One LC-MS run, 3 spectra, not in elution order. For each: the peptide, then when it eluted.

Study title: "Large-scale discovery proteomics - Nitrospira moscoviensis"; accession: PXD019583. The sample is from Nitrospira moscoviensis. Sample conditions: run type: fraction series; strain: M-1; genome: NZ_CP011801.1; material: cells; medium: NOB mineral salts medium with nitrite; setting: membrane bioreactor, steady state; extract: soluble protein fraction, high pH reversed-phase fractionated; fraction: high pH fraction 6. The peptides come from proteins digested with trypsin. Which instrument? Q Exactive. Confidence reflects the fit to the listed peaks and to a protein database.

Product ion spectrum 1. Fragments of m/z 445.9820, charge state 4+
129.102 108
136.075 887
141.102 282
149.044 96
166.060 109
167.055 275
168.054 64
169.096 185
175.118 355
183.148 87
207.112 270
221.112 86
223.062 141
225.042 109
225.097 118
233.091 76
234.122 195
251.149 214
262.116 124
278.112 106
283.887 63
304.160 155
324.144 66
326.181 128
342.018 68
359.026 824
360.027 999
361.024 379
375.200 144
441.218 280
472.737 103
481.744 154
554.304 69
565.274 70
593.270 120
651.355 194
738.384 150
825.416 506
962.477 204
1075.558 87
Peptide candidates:
* PAYNFILHSSPLHER | 99%
Interpreted peaks: imm. Y 136.075, a2 141.102, b2 169.096, y1 175.118, y3++ 221.112, HS internal 225.097, NF-CO internal 234.122, LH internal 251.149, NF internal 262.116, YN internal 278.112, y2 304.160, y5++ 326.181, NFI internal 375.200, y3 441.218, y8-H2O++ 472.737, y8++ 481.744, y4 554.304, a5 565.274, b5 593.270, y5 651.355, y6 738.384, y7 825.416, y8 962.477, y9 1075.558
Retention time: 53.1 min

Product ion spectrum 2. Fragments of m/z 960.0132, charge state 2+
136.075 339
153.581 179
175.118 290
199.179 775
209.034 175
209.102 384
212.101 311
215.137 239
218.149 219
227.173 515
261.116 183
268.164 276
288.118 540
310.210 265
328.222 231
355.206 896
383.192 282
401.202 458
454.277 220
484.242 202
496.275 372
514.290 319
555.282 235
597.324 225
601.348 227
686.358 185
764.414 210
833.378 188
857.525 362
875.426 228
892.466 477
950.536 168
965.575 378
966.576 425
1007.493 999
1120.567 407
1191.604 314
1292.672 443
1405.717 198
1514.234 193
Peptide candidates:
* ILTADLTAIN[Deamidated]QYFVHAK | 99%
Interpreted peaks: imm. Y 136.075, a2 199.179, HA internal 209.102, LT internal 215.137, y2 218.149, b2 227.173, TAD internal 288.118, b3-H2O 310.210, b3 328.222, y3 355.206, LTAD internal 401.202, y4 454.277, b5-H2O 496.275, b5 514.290, y5 601.348, y6 764.414, y7-NH3 875.426, y7 892.466, y8 1007.493, y9 1120.567, y10 1191.604, y11 1292.672
Retention time: 76.3 min

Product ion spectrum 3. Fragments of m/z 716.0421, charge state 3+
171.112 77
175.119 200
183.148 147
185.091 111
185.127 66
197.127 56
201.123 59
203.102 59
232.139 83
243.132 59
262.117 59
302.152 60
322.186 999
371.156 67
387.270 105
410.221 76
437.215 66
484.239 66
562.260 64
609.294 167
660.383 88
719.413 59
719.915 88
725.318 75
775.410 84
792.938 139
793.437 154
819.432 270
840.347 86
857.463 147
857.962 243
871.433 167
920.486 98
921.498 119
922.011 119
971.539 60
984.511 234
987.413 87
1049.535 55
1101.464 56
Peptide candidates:
* GLMAKPSGEIIETPITAN[Deamidated]FR | 99%
Interpreted peaks: b2 171.112, y1 175.119, PS internal 185.091, EI internal 243.132, b3 302.152, y2 322.186, PSGE internal 371.156, y7++ 410.221, y3 437.215, PSGEI internal 484.239, y5 609.294, y7 819.432, b9 871.433, y8 920.486, b10 984.511, y9 1049.535
Retention time: 74.5 min